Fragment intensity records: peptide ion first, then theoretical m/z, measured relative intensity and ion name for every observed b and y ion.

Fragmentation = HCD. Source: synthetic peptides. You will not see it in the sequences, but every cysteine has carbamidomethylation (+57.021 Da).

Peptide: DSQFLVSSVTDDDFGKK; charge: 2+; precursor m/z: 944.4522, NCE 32
(147.1128 4%) [y1]
(203.0663 6%) [b2]
(275.2078 3%) [y2]
(331.1248 48%) [b3]
(332.2292 9%) [y3]
(463.2167 2%) [y8(2+)]
(478.1932 58%) [b4]
(479.2976 26%) [y4]
(591.2773 26%) [b5]
(594.3246 16%) [y5]
(599.7830 1%) [y11(2+)]
(649.3171 2%) [y12(2+)]
(690.3457 9%) [b6]
(705.8592 1%) [y13(2+)]
(709.3515 19%) [y6]
(777.3777 2%) [b7]
(824.3785 10%) [y7]
(925.4261 29%) [y8]
(1024.4945 15%) [y9]
(1111.5266 29%) [y10]
(1198.5586 100%) [y11]
(1297.6271 57%) [y12]
(1410.7111 26%) [y13]
(1557.7795 8%) [y14]

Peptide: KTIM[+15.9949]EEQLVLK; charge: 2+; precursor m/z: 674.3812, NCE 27
(147.1128 55%) [y1]
(230.1499 17%) [b2]
(260.1969 100%) [y2]
(343.2340 11%) [b3]
(359.2653 24%) [y3]
(374.6809 2%) [b6(2+)]
(438.7102 15%) [b7(2+)]
(472.3493 10%) [y4]
(490.2694 5%) [b4]
(495.2522 22%) [b8(2+)]
(503.2679 7%) [y8(2+)]
(544.7864 11%) [b9(2+)]
(559.8099 15%) [y9(2+)]
(600.4079 12%) [y5]
(601.3285 6%) [b10(2+)]
(610.3337 9%) [y10(2+)]
(619.3120 8%) [b5]
(729.4505 15%) [y6]
(748.3546 13%) [b6]
(858.4931 22%) [y7]
(876.4131 31%) [b7]
(989.4972 53%) [b8]
(1005.5285 32%) [y8]
(1088.5657 80%) [b9]
(1118.6125 34%) [y9]
(1201.6497 36%) [b10]
(1219.6603 44%) [y10]

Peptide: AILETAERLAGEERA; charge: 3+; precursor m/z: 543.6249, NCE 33
(185.1284 17%) [b2]
(246.1561 2%) [y2]
(298.2125 3%) [b3]
(375.1987 6%) [y3]
(427.2551 1%) [b4]
(442.7455 1%) [b8(2+)]
(451.2462 3%) [y8(2+)]
(499.2875 1%) [b9(2+)]
(504.2412 1%) [y4]
(515.7675 3%) [y9(2+)]
(528.3028 1%) [b5]
(551.2860 7%) [y10(2+)]
(561.2627 3%) [y5]
(601.8098 37%) [y11(2+)]
(632.2998 2%) [y6]
(666.3311 44%) [y12(2+)]
(722.8732 100%) [y13(2+)]
(745.3839 2%) [y7]
(770.4099 1%) [b14(2+)]
(779.4152 2%) [y14(2+)]
(884.4836 2%) [b8]
(901.4850 1%) [y8]

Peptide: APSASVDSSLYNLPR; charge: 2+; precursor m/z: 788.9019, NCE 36
(169.0972 39%) [b2]
(175.1190 7%) [y1]
(256.1292 51%) [b3]
(272.1717 36%) [y2]
(327.1663 17%) [b4]
(385.2558 11%) [y3]
(414.1983 8%) [b5]
(499.2987 15%) [y4]
(513.2667 1%) [b6]
(628.2937 3%) [b7]
(662.3621 23%) [y5]
(753.3834 3%) [y14(2+)]
(775.4461 15%) [y6]
(862.4781 26%) [y7]
(949.5101 90%) [y8]
(1064.5371 100%) [y9]
(1163.6055 43%) [y10]
(1250.6376 67%) [y11]
(1321.6747 30%) [y12]
(1408.7067 53%) [y13]

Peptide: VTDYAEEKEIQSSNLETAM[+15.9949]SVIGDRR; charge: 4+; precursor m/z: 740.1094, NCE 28
(166.1137 15%) [y2(2+)]
(175.1190 11%) [y1]
(201.1234 67%) [b2]
(316.1503 30%) [b3]
(331.2201 17%) [y2]
(358.2141 3%) [y6(2+)]
(479.2137 6%) [b4]
(533.2404 9%) [b9(2+)]
(550.2507 8%) [b5]
(561.2902 11%) [y10(2+)]
(625.8115 25%) [y11(2+)]
(631.6547 3%) [y17(3+)]
(653.8117 5%) [b11(2+)]
(682.3536 15%) [y12(2+)]
(717.3672 10%) [y19(3+)]
(739.3750 22%) [y13(2+)]
(760.3814 11%) [y20(3+)]
(782.8911 21%) [y14(2+)]
(803.3956 23%) [y21(3+)]
(826.4070 55%) [y15(2+)]
(827.0746 46%) [y22(3+)]
(881.4291 49%) [y23(3+)]
(890.4363 41%) [y16(2+)]
(919.7714 100%) [y24(3+)]
(946.9784 22%) [y17(2+)]
(953.4539 53%) [y25(3+)]
(1011.4996 15%) [y18(2+)]
(1065.4735 13%) [b9]
(1178.5576 7%) [b10]
(1204.5897 5%) [y21(2+)]

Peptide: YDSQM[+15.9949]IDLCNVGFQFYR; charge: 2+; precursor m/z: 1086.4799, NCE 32
(175.1190 22%) [y1]
(338.1823 22%) [y2]
(485.2507 28%) [y3]
(613.3093 17%) [y4]
(641.2236 15%) [b5]
(817.3992 90%) [y6]
(916.4676 17%) [y7]
(1030.5105 50%) [y8]
(1190.5411 62%) [y9]
(1303.6252 49%) [y10]
(1418.6521 100%) [y11]
(1531.7362 39%) [y12]

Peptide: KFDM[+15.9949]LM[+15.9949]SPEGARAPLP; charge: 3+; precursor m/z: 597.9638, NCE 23
(116.0706 49%) [y1]
(229.1547 1%) [y2]
(391.1976 1%) [b3]
(399.6799 5%) [b6(2+)]
(443.1959 4%) [b7(2+)]
(454.2534 25%) [y9(2+)]
(497.7694 6%) [y10(2+)]
(553.3456 1%) [y5]
(556.2436 2%) [b9(2+)]
(571.2872 1%) [y11(2+)]
(624.3828 1%) [y6]
(651.3171 5%) [b5]
(681.4042 11%) [y7]
(698.3234 1%) [b12(2+)]
(733.8420 13%) [b13(2+)]
(782.3683 2%) [b14(2+)]
(798.3525 6%) [b6]
(810.4468 3%) [y8]
(838.9104 100%) [b15(2+)]
(885.3845 11%) [b7]
(907.4996 5%) [y9]
(994.5316 2%) [y10]

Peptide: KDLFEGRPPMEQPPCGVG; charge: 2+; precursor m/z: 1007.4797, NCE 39
(175.1077 3%) [y2]
(244.1292 21%) [b2]
(357.2133 10%) [b3]
(392.1598 9%) [y4]
(489.2126 42%) [y5]
(504.2816 5%) [b4]
(586.2654 100%) [y6]
(633.3243 4%) [b5]
(650.8214 3%) [b11(2+)]
(690.3457 3%) [b6]
(714.8506 7%) [b12(2+)]
(763.3770 3%) [b13(2+)]
(846.4468 23%) [b7]
(943.4996 5%) [b8]
(1168.5126 3%) [y11]
(1171.5929 3%) [b10]
(1300.6354 18%) [b11]
(1381.6351 3%) [y13]
(1428.6940 7%) [b12]

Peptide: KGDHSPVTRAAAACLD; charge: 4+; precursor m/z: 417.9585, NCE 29
(134.0448 56%) [y1]
(186.1237 1%) [b2]
(219.6084 2%) [b4(2+)]
(247.1288 7%) [y2]
(263.1244 5%) [b5(2+)]
(301.1506 4%) [b3]
(361.1850 10%) [b7(2+)]
(374.2001 4%) [b11(3+)]
(397.8792 16%) [b12(3+)]
(421.5582 24%) [b13(3+)]
(438.2096 8%) [b4]
(525.2416 7%) [b5]
(560.7965 8%) [b11(2+)]
(596.3151 47%) [b12(2+)]
(631.8336 100%) [b13(2+)]
(711.8489 19%) [b14(2+)]
(721.3628 3%) [b7]

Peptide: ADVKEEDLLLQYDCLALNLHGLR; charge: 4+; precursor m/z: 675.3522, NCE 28
(175.1190 12%) [y1]
(187.0713 5%) [b2]
(345.2245 17%) [y3]
(394.1771 3%) [b7(2+)]
(411.7509 5%) [y7(2+)]
(447.2694 12%) [y8(2+)]
(450.7191 6%) [b8(2+)]
(482.2834 12%) [y4]
(503.8115 6%) [y9(2+)]
(507.2611 17%) [b9(2+)]
(524.9366 5%) [y13(3+)]
(543.2773 3%) [b5]
(562.6312 17%) [y14(3+)]
(563.8032 11%) [b10(2+)]
(583.8268 23%) [y10(2+)]
(595.3674 6%) [y5]
(600.3259 4%) [y15(3+)]
(641.3403 51%) [y11(2+)]
(672.3199 5%) [b6]
(709.4104 19%) [y6]
(722.8719 100%) [y12(2+)]
(786.9012 76%) [y13(2+)]
(822.4944 16%) [y7]
(843.4432 44%) [y14(2+)]
(893.5316 20%) [y8]
(899.9853 8%) [y15(2+)]
(900.4309 71%) [b8]
(995.4955 7%) [b17(2+)]
(1006.6156 4%) [y9]
(1013.5150 66%) [b9]
(1126.5990 11%) [b10]
(1166.6462 4%) [y10]

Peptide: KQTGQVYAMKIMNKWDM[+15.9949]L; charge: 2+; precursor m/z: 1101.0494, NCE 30
(257.1608 21%) [b2]
(279.1373 44%) [y2]
(358.2085 33%) [b3]
(642.3569 26%) [b6]
(708.3385 27%) [y5]
(805.4203 35%) [b7]
(811.4313 32%) [b14(2+)]
(822.3815 30%) [y6]
(876.4574 28%) [b8]
(904.4709 60%) [b15(2+)]
(953.4219 52%) [y7]
(961.9844 100%) [b16(2+)]
(1007.4979 32%) [b9]
(1035.5021 39%) [b17(2+)]
(1066.5060 27%) [y8]

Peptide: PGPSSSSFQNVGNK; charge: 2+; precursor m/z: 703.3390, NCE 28
(147.1128 11%) [y1]
(155.0815 16%) [b2]
(261.1557 10%) [y2]
(318.1772 32%) [y3]
(339.1663 10%) [b4]
(417.2456 9%) [y4]
(426.1983 5%) [b5]
(513.2303 3%) [b6]
(531.2885 14%) [y5]
(600.2624 3%) [b7]
(626.3018 100%) [y12(2+)]
(654.8126 36%) [y13(2+)]
(659.3471 8%) [y6]
(806.4155 10%) [y7]
(875.3893 7%) [b9]
(893.4476 14%) [y8]
(980.4796 22%) [y9]
(989.4323 6%) [b10]
(1067.5116 19%) [y10]
(1088.5007 12%) [b11]
(1145.5222 2%) [b12]
(1154.5437 14%) [y11]
(1251.5964 8%) [y12]
(1259.5651 4%) [b13]
(1308.6179 16%) [y13]